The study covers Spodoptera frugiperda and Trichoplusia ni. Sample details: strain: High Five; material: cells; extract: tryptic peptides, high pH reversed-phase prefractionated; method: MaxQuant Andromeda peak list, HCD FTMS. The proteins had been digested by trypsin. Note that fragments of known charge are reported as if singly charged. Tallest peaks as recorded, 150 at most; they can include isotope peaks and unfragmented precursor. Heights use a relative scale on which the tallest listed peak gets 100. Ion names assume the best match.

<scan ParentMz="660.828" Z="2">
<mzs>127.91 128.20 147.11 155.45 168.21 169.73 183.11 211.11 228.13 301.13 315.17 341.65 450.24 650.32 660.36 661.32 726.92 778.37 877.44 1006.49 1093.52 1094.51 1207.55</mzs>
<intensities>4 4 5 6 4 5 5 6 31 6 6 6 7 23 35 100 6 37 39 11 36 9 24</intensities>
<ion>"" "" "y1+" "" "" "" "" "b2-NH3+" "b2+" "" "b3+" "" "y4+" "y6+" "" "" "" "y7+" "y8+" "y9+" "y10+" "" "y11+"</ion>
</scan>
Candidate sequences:
1. INSEVQAETAMK [99%]
Modified residues: none; Theoretical neutral mass: 1319.6391 Da; Share of listed intensity explained: 54%; Organism: Trichoplusia ni; Order taken from the database: A7-E8, T9-M11